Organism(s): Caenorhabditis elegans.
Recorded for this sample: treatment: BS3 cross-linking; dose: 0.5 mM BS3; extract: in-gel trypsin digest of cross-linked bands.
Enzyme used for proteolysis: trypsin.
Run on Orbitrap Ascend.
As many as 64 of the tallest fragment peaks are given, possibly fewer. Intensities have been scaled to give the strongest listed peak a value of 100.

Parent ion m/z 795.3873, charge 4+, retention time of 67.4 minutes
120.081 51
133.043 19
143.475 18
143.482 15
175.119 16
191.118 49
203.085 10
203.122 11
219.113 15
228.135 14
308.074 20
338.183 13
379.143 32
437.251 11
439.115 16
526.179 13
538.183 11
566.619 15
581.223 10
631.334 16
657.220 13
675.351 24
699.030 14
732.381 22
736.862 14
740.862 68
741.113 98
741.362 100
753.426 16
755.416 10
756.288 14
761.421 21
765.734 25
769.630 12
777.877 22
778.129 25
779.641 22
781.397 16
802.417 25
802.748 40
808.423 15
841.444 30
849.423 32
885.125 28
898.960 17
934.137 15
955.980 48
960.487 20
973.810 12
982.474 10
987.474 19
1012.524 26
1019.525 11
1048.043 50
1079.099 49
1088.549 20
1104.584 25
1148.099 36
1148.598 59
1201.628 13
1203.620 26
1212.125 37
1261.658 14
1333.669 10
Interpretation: AFC(+57.02)M(+15.99)MVQSLAINVHDLMLQDITH(+57.02)VYR
Estimated probability: 75%
Alternative assignments: AFC(+57.02)MM(+15.99)VQSLAINVHDLMLQDITH(+57.02)VYR (prob. 15%)
The doubt is over which residue is modified.
Source protein: Condensin complex subunit 1 (dpy-28, Q9U2M1)
Residues: 360-385
Precursor neutral mass: 3177.520 Da
Matched peaks (best match): 120.081 (immonium F), 133.043 (immonium C(cam)), 175.119 (y1), 191.118 (a2), 219.113 (b2), 228.135 (internal VQ), 308.074 (internal C(+57.02)M(+15.99)), 338.183 (y2), 379.143 (b3), 437.251 (y3), 439.115 (internal C(+57.02)M(+15.99)M), 526.179 (b4), 538.183 (internal C(+57.02)M(+15.99)MV), 566.619 (y13^3), 631.334 (y4), 657.220 (b5), 675.351 (y16^3), 699.030 (y17^3), 732.381 (y5), 740.862 (y24^4), 741.113 (y24^4 M+1), 741.362 (y24^4 M+2), 756.288 (b6), 765.734 (y19^3), 808.423 (y20^3), 841.444 (y21^3), 849.423 (y13^2), 885.125 (y22^3), 898.960 (y14^2), 934.137 (y23^3), 955.980 (y15^2), 960.487 (y7), 987.474 (y24^3), 1012.524 (y16^2), 1048.043 (y17^2), 1088.549 (y8), 1104.584 (y18^2), 1148.099 (y19^2), 1148.598 (y19^2 M+1), 1201.628 (y9), 1203.620 (y20-17^2), 1212.125 (y20^2), 1261.658 (y21^2)